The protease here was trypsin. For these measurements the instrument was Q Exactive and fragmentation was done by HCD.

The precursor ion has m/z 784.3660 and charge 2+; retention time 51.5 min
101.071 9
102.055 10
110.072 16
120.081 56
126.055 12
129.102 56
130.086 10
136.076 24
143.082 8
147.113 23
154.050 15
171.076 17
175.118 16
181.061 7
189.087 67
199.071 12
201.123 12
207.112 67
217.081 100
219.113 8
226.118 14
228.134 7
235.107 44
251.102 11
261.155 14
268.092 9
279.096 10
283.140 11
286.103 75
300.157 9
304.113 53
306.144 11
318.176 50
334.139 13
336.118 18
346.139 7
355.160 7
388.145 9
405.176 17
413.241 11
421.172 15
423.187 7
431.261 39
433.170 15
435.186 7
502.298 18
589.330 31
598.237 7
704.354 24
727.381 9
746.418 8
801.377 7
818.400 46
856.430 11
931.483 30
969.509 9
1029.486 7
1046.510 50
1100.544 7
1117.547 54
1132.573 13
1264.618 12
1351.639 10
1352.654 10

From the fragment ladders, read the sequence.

With a charge of 2+, the precursor at m/z 784.3660 amounts to 1566.717 Da as a neutral molecule.

y ions, from the C-terminus, starting at water plus a proton (19.018):
y1 147.113: +128.095 = K
y2 261.155: +114.042 = N
y3 318.176: +57.021 = G
y4 431.261: +113.085 = L/I
y5 502.298: +71.037 = A
y6 589.330: +87.032 = S
y7 704.354: +115.024 = tentatively D
y8 818.400: +114.046 = N
y9 931.483: +113.083 = L/I
y10 1046.510: +115.027 = D
y11 1117.547: +71.037 = A
y12 1264.618: +147.071 = F
y13 1351.639: +87.021 = S
Delta mass, final y ion to intact peptide (MH+): 216.09 = a gap that could be C + L/I, or D + T, or E + S

The b-ion series, read from the N-terminus, with a start of 1.007 (one proton):
b2 217.081: +216.074 = a gap that could be C + L/I, or D + T, or E + S
b3 304.113: +87.032 = S

That gives [216.074]SFADLN[115.024]SALGNK; these steps do not settle the rest. Any L could be I.

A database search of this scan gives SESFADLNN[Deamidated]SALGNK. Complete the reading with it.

SE accounts for the 216.074 gap (calc. 216.075).
N[Deamidated] accounts for the 115.024 gap (calc. 115.027).
Whole peptide: calculated 1566.716 Da, measured 1566.717.

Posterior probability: 98%
Peak assignments: 102.055 -> immonium E, 120.081 -> immonium F, 129.102 -> y(1)-H2O, 130.086 -> y(1)-NH3, 147.113 -> y(1), 189.087 -> a(2), 199.071 -> b(2)-H2O, 207.112 -> internal SF-CO, 217.081 -> b(2), 219.113 -> internal FA, 228.134 -> internal LN, 235.107 -> internal SF, 261.155 -> y(2), 286.103 -> b(3)-H2O, 300.157 -> internal ADL, 304.113 -> b(3), 306.144 -> internal SFA, 318.176 -> y(3), 334.139 -> internal FAD, 388.145 -> internal NN[Deamidated]SA, 421.172 -> internal SFAD, 431.261 -> y(4), 433.170 -> b(4)-H2O, 435.186 -> internal ESFA, 502.298 -> y(5), 589.330 -> y(6), 704.354 -> y(7), 801.377 -> y(8)-NH3, 818.400 -> y(8), 931.483 -> y(9), 1029.486 -> y(10)-NH3, 1046.510 -> y(10), 1117.547 -> y(11), 1264.618 -> y(12), 1351.639 -> y(13), 1352.654 -> y(13) isotope